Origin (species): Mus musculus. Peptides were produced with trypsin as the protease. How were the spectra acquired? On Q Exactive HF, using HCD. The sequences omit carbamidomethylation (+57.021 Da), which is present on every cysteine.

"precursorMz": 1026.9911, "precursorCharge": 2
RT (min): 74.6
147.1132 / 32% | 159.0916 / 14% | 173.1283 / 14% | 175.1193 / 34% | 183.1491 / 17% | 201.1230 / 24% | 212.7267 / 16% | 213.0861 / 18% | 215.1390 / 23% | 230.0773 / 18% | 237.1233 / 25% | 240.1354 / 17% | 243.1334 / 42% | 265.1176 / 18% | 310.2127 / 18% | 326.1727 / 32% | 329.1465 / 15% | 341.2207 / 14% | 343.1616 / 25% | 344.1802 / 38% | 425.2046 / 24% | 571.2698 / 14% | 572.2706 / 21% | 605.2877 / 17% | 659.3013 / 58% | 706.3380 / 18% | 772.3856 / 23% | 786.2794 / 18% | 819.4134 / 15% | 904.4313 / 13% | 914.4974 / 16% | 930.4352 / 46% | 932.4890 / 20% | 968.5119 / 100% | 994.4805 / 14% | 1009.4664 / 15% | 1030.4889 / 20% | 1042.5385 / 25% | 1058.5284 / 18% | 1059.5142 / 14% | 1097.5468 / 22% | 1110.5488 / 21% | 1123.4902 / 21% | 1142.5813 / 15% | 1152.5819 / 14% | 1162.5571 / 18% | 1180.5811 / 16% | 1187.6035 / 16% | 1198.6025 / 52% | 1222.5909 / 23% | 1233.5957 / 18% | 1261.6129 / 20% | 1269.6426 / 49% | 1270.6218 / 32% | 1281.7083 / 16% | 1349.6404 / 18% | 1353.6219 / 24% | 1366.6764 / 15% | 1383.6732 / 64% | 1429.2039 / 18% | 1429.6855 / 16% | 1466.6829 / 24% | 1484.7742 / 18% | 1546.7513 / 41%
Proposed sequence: LETYYNATEPVISFYDK
Estimated probability: 0.99
Mods: none
Elemental formula: C96H137N19O31
Calculated mass: 2051.9728 Da
Mass error: -2.5 ppm
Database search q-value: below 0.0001
Organism: Mus musculus
Neutral mass: 2051.968 Da
Stretches of unproven order: L1-E2, P10-V11, Y15-D16
Labelled peaks: 147.1132 -> y1 +K; 425.2046 -> y3 +YD; 572.2706 -> y4 +F; 659.3013 -> y5 +S; 772.3856 -> y6 +I; 968.5119 -> y8 +PV; 1097.5468 -> y9 +E; 1198.6025 -> y10 +T; 1269.6426 -> y11 +A; 1383.6732 -> y12 +N; 1546.7513 -> y13 +Y; 243.1334 -> b2 +LE; 344.1802 -> b3 +T; 1180.5811 -> y10-H2O; 326.1727 -> b3-H2O; 215.1390 -> a2; 173.1283 -> internal IS-CO; 201.1230 -> internal IS; 237.1233 -> internal TY-CO; 265.1176 -> internal TY; 310.2127 -> internal PVI